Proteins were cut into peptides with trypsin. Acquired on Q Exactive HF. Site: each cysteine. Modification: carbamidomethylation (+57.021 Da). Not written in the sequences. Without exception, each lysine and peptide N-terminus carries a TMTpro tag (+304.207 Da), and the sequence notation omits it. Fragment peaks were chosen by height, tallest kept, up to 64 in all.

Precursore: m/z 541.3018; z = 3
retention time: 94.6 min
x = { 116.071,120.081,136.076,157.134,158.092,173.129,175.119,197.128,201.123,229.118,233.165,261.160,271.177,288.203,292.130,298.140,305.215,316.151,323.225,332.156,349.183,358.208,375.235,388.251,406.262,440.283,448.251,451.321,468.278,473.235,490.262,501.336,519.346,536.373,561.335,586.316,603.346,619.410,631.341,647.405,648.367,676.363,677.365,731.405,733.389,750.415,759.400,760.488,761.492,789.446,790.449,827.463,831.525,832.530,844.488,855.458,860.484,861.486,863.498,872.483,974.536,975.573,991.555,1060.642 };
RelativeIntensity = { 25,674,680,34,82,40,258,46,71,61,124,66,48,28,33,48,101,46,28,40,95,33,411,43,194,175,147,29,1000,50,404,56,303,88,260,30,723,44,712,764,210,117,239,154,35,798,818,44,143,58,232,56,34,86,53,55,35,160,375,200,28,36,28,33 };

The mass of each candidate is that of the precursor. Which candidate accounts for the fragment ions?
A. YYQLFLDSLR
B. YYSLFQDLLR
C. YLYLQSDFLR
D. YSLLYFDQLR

Answer: A (YYQLFLDSLR).

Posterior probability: 0.99
Fragment matches:
120.08  Imm-F
136.08  Imm-Y
158.09  y1-NH3
173.13  internal SL-CO
175.12  y1
201.12  internal SL
229.12  internal LD
233.17  internal LF-CO
261.16  internal LF
271.18  y2-NH3
288.20  y2
292.13  internal YQ
298.14  internal LDS-H2O
305.22  whole tag
316.15  internal LDS
358.21  y3-NH3
375.24  y3
440.28  a1
468.28  b1
473.24  y4-NH3
490.26  y4
586.32  y5-NH3
603.35  y5
631.34  b2
731.41  a3
733.39  y6-NH3
750.42  y6
759.40  b3
844.49  a4
855.46  b4-NH3
863.50  y7
872.48  b4
974.54  y8-NH3
991.56  y8
Probable second peptide in the scan: TLQLALDLVSSR, 3+, precursor 540.66. Ions: y3 349.18, y4 448.25, b2 519.35, y5 561.34, b3 647.41, y6 676.36, b4 760.49, y7 789.45, b5 831.53, y8 860.48